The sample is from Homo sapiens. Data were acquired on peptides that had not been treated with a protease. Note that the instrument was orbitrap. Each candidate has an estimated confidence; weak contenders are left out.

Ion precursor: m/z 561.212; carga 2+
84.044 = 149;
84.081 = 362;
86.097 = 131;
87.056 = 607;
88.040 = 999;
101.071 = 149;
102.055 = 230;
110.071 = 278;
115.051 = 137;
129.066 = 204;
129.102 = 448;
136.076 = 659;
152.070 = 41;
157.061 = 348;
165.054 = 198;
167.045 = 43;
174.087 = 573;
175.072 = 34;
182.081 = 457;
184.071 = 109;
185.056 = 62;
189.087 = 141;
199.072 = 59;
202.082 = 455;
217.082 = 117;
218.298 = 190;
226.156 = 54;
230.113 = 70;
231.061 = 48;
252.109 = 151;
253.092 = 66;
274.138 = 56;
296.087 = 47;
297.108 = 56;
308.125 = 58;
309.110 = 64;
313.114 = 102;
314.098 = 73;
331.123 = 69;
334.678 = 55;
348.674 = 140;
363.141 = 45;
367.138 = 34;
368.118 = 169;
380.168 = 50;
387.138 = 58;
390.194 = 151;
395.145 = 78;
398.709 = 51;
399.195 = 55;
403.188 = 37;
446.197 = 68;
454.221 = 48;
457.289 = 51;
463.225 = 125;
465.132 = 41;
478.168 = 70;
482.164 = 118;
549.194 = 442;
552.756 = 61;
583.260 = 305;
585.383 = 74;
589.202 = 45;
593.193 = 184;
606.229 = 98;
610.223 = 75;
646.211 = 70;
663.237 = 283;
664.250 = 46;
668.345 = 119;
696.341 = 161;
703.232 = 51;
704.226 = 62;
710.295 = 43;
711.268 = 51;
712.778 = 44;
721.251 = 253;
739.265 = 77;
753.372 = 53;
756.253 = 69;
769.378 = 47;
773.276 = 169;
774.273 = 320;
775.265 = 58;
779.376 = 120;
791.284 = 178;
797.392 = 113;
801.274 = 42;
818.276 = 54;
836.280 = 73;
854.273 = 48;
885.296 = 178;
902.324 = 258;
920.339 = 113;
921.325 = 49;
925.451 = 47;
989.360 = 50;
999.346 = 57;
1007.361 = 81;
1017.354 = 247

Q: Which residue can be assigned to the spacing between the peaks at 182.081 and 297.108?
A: Difference 115.027, in line with aspartate (D) (residue mass 115.027).

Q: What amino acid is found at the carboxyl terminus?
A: Tyrosine, symbol Y.

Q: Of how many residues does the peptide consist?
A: 9 amino acid residues.

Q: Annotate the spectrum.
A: [(182.08, "y1"), (297.11, "y2"), (549.19, "y4"), (663.24, "y5"), (920.34, "y7"), (1007.36, "y8"), (202.08, "b2"), (331.12, "b3"), (646.21, "y5-NH3"), (774.27, "y6-NH3"), (902.32, "y7-H2O"), (989.36, "y8-H2O"), (184.07, "b2-H2O"), (185.06, "b2-NH3"), (313.11, "b3-H2O"), (314.10, "b3-NH3"), (87.06, "a1"), (174.09, "a2"), (367.14, "internal NHD"), (368.12, "internal HDD"), (380.17, "internal QNH"), (482.16, "internal NHDD"), (84.04, "immonium E-H2O"), (88.04, "immonium D"), (101.07, "immonium Q"), (102.06, "immonium E"), (110.07, "immonium H"), (136.08, "immonium Y")]

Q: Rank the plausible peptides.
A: NSEQNHDDY 99%

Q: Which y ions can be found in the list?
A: y1, y2, y4, y5, y7 and y8.

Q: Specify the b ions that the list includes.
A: b2 and b3.

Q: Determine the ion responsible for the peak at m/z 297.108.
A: Peak m/z 297.108 -> y2: the last 2 residues (DY), charge 1+.

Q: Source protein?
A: Disintegrin and metalloproteinase domain-containing protein 10 (ADAM10, O14672), residues 304 to 312.